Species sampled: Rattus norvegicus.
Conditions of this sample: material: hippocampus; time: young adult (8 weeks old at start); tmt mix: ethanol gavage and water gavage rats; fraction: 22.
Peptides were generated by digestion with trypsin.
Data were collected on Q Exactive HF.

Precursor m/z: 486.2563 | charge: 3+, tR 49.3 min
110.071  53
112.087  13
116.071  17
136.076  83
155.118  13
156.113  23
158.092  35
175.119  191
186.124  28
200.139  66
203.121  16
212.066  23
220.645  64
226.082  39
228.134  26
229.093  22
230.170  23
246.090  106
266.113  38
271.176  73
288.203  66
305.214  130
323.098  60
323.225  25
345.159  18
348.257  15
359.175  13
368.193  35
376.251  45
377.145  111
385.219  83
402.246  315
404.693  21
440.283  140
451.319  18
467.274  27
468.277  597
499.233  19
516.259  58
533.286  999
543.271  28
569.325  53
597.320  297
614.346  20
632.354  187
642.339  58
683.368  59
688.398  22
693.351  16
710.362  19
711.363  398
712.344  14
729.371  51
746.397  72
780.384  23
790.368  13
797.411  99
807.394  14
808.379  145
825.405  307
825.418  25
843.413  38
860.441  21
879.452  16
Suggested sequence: [TMTpro]-YENNVMNIR
ID confidence: 0.99
PTMs: a TMTpro tag on the N-terminus | Molecular formula: C56[13C]7H102N16[15N]2O19S | Error: +0.4 ppm
Assigned peaks:
mz,ion
112.09,imm R-NH3
136.08,imm Y
158.09,y1-NH3
175.12,y1
200.14,internal NI-CO
228.13,internal NI
229.09,internal NN
246.09,internal MN
271.18,y2-NH3
288.20,y2
305.21,intact tag
345.16,internal NVM
359.18,internal MNI
385.22,y3-NH3
402.25,y3
440.28,a1
468.28,b1
516.26,y4-NH3
533.29,y4
569.33,a2
597.32,b2
632.35,y5
683.37,a3
693.35,b3-H2O
711.36,b3
729.37,y6-NH3
746.40,y6
797.41,a4
807.39,b4-H2O
808.38,b4-NH3
825.41,b4
843.41,y7-NH3
860.44,y7